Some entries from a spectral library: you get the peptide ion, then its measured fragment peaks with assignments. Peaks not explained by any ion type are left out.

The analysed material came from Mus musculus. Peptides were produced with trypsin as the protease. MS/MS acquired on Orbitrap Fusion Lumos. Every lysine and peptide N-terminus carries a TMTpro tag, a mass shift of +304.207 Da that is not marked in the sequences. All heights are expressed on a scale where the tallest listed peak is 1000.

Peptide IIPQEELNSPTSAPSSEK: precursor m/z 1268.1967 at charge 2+
<pre>
peak 305.21 / 136 (cleaved tag)
peak 390.30 / 225 (a1)
peak 418.30 / 1000 (b1)
peak 451.32 / 262 (y1)
peak 531.38 / 849 (b2)
peak 580.36 / 94 (y2)
peak 667.40 / 91 (y3)
peak 851.48 / 854 (y5)
peak 885.54 / 82 (b5)
peak 922.52 / 144 (y6)
peak 1009.55 / 77 (y7)
peak 1014.58 / 154 (b6)
peak 1207.65 / 289 (y9)
peak 1223.69 / 68 (b8-H2O)
peak 1241.70 / 127 (b8)
peak 1294.68 / 95 (y10)
</pre>
Est. probability: 0.99

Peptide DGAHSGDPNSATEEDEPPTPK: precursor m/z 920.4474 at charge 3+
<pre>
peak 110.07 / 45 (imm H)
peak 171.11 / 59 (internal PT-CO)
peak 199.11 / 72 (internal PT)
peak 212.10 / 64 (internal PN)
peak 245.08 / 34 (internal ED)
peak 278.15 / 53 (internal PPT-H2O)
peak 296.16 / 72 (internal PPT)
peak 299.13 / 50 (internal PNS)
peak 305.21 / 131 (cleaved tag)
peak 343.18 / 138 (b4(2+))
peak 373.74 / 58 (y4(2+))
peak 420.24 / 129 (b1)
peak 451.32 / 207 (y1)
peak 463.72 / 40 (b7-H2O(2+))
peak 477.26 / 56 (b2)
peak 520.31 / 45 (a3)
peak 548.30 / 199 (b3)
peak 548.37 / 1000 (y2)
peak 631.41 / 49 (y3-H2O)
peak 648.30 / 63 (b11-H2O(2+))
peak 649.42 / 117 (y3)
peak 657.36 / 48 (a4)
peak 685.36 / 175 (b4)
peak 746.47 / 229 (y4)
peak 836.87 / 45 (b14(2+))
peak 843.52 / 674 (y5)
peak 926.43 / 49 (b7-H2O)
peak 944.44 / 791 (b7)
peak 954.56 / 50 (y6-H2O)
peak 1155.53 / 142 (b9)
peak 1224.55 / 127 (b10-H2O)
peak 1396.64 / 63 (b12-H2O)
</pre>
Est. probability: 0.99

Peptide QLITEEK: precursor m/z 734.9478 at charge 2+
<pre>
peak 305.21 / 479 (cleaved tag)
peak 405.28 / 211 (a1)
peak 433.27 / 1000 (b1)
peak 451.32 / 408 (y1)
peak 518.36 / 250 (a2)
peak 546.36 / 813 (b2)
peak 580.36 / 276 (y2)
peak 631.45 / 114 (a3)
peak 659.44 / 556 (b3)
peak 691.39 / 63 (y3-H2O)
peak 709.40 / 257 (y3)
peak 726.43 / 40 (precursor-NH3(2+))
peak 742.48 / 53 (b4-H2O)
peak 760.49 / 201 (b4)
peak 792.44 / 47 (y4-H2O)
peak 810.45 / 589 (y4)
peak 871.52 / 44 (b5-H2O)
peak 889.53 / 230 (b5)
peak 923.53 / 241 (y5)
peak 990.58 / 32 (a6)
peak 1018.58 / 228 (b6)
peak 1036.62 / 280 (y6)
</pre>
Est. probability: 0.99